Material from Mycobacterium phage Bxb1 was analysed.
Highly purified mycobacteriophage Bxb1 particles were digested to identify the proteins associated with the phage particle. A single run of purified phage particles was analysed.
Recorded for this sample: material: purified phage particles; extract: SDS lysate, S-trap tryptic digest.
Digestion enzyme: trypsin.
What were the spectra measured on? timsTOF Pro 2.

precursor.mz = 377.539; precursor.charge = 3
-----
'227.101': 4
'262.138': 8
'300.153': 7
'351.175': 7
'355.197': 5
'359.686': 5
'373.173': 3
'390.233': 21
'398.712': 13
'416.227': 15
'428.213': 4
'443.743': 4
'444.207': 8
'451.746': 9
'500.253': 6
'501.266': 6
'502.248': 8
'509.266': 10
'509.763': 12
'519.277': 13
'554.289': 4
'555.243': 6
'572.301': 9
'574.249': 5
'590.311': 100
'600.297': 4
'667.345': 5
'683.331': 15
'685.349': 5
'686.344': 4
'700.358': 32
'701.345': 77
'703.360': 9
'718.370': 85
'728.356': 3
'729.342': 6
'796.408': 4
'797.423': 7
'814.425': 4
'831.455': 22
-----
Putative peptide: IDALQAEKDK (prob. 0.99)
Theoretical neutral mass: 1129.5979 Da
Bonds covered: 8 of 9
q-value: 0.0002
Protein: Tapemeasure protein (22, Q9B099)
Order taken from the database: D9-K10
What each peak is:
m/z 262.138: y2
m/z 300.153: b3
m/z 351.175: y6-NH3(2+)
m/z 359.686: y6(2+)
m/z 373.173: int EKD
m/z 390.233: y3
m/z 416.227: y7(2+)
m/z 428.213: int DALQ
m/z 444.207: int AEKD
m/z 451.746: y8(2+)
m/z 500.253: y9-H2O(2+)
m/z 501.266: y4-H2O
m/z 502.248: y4-NH3
m/z 509.266: y9(2+)
m/z 509.763: y9(2+)+i
m/z 519.277: y4
m/z 572.301: y5-H2O
m/z 590.311: y5
m/z 700.358: y6-H2O
m/z 701.345: y6-NH3
m/z 718.370: y6
m/z 814.425: y7-NH3
m/z 831.455: y7